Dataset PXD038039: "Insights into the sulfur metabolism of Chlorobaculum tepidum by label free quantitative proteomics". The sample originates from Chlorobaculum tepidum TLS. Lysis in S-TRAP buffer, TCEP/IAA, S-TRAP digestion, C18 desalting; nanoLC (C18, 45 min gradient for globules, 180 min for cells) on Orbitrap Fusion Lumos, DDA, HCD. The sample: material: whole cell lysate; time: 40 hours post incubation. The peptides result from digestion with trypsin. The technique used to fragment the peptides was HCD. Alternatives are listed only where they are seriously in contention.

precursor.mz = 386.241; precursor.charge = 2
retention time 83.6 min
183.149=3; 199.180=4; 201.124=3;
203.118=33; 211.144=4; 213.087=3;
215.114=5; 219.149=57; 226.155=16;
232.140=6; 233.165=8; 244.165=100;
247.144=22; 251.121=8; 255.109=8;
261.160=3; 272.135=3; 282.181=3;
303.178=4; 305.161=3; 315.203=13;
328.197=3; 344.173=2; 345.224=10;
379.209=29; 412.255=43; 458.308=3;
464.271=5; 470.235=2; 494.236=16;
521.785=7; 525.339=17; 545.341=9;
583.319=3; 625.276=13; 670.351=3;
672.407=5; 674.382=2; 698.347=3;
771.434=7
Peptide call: VFIPAPK
Confidence: very strong
Competing matches: none close
Bonds covered: 5 of 6
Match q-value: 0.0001
Protein match: Quinolinate synthase (nadA, Q8KEW2)
Protein positions: 263-269
Protein's organism: Chlorobaculum tepidum
Measured neutral mass: 770.467 Da
Interpreted peaks:
  183.149 IP-CO internal
  211.144 IP internal
  219.149 a2+
  226.155 y2-H2O+
  233.165 FI-CO internal
  244.165 y2+
  247.144 b2+
  261.160 FI internal
  282.181 IPA internal
  315.203 y3+
  328.197 y6-NH3++
  412.255 y4+
  525.339 y5+
  672.407 y6+
Likely also present: IDRPESLLGR, 3+, precursor 385.89. Ions: y2+ 232.140, y3+ 345.224, y4+ 458.308, y5+ 545.341, y6+ 674.382, b6+ 698.347, y7+ 771.434